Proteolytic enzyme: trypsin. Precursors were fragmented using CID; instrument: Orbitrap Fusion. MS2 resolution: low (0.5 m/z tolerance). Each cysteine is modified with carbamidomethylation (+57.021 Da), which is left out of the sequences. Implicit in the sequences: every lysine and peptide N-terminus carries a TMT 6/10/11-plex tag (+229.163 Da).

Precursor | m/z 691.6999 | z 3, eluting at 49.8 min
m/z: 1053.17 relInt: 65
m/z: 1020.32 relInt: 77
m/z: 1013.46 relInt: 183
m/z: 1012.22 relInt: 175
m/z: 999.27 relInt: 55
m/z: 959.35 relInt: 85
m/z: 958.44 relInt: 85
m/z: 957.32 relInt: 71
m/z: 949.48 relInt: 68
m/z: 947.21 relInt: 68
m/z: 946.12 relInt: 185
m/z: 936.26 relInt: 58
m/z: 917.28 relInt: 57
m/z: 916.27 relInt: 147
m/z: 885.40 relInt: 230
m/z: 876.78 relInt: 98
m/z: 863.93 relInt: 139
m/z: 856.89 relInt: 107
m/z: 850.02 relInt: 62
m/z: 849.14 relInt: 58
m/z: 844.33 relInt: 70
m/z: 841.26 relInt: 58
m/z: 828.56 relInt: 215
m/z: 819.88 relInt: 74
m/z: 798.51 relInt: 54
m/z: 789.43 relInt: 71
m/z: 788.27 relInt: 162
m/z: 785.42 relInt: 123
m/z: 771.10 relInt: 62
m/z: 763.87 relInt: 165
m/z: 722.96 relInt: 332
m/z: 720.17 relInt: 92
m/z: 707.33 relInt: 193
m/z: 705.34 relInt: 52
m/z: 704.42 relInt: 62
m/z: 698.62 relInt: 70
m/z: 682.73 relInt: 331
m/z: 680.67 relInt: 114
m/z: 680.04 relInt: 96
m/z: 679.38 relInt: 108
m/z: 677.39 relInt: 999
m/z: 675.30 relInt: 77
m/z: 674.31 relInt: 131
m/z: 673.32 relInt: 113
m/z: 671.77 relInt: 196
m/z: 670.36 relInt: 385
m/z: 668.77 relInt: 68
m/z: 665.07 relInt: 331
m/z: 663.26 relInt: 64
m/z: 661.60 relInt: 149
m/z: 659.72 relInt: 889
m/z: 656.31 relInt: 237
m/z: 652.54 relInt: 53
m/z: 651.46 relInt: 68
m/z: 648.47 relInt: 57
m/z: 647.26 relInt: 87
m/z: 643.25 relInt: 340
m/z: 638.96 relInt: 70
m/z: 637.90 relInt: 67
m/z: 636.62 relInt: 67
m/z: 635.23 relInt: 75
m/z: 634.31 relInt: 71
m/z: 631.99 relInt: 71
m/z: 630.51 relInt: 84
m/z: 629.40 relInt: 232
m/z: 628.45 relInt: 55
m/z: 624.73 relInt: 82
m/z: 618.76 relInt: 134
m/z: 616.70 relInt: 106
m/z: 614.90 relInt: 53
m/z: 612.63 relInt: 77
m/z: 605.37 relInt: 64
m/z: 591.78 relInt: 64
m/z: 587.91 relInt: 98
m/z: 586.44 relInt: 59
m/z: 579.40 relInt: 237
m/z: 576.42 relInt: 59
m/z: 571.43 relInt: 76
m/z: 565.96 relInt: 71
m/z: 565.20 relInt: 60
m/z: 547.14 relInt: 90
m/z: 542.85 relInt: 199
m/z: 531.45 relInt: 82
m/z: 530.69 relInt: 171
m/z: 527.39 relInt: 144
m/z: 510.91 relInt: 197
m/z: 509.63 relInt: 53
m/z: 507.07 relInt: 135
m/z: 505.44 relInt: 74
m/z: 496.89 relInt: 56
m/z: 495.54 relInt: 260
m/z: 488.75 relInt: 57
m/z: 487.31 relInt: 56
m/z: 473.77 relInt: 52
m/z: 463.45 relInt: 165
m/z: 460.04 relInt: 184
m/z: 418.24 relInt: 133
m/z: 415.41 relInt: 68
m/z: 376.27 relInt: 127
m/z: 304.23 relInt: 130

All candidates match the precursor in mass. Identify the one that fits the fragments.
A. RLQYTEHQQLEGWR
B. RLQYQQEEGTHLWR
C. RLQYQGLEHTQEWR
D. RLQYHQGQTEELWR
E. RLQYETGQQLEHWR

RLQYTEHQQLEGWR, labeled A. For the b and y ions, the match counts are 16 for A, 6 for B, 7 for C, 5 for D and 8 for E.

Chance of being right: 0.99
Assigned peaks:
418.24  y(3)
510.91  b(6)^2
527.39  y(8)^2
547.14  y(4)
579.40  b(7)^2
591.78  y(9)^2
643.25  b(8)^2
707.33  b(9)^2
763.87  b(10)^2
788.27  y(6) or y(12)^2
828.56  b(11)^2
856.89  b(12)^2
916.27  y(7)
917.28  y(7)+i